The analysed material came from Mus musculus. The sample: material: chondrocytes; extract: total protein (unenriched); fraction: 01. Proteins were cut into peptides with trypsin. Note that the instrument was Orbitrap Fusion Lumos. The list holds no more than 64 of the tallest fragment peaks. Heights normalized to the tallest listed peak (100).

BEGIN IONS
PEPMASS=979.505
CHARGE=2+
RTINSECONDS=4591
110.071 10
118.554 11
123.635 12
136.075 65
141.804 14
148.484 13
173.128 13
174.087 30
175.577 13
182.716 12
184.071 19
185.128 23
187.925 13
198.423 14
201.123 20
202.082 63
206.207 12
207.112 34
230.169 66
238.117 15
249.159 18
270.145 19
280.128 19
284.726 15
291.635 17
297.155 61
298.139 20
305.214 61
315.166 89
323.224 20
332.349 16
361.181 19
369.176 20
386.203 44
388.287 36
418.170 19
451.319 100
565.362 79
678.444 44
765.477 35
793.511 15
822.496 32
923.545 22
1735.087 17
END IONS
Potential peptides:
- NSIAYLDEETGSLNK(+304.21): 0.99
Modified residues: a TMTpro tag on K15
Molecular formula: C78[13C]7H137N19[15N]2O31
Theoretical neutral mass: 1956.9965 Da
Explained intensity: 64%
Cleavages seen: 9 of 14
Protein match: Collagen alpha-2(I) chain (Col1a2, Q01149)
Position in protein: 1280-1294
Protein's organism: Mus musculus
Order not shown by the fragments: N1-S2, Y5-E9
What each peak is: imm(Y) = 136.075, internal SI-28 = 173.128, a2 = 174.087, b2-18 = 184.071, internal IA = 185.128, internal SI = 201.123, b2 = 202.082, b3-18 = 297.155, b3-17 = 298.139, cleaved tag = 305.214, b3 = 315.166, b4-17 = 369.176, b4 = 386.203, y1 = 451.319, y2 = 565.362, y3 = 678.444, y4 = 765.477, y5 = 822.496, y6 = 923.545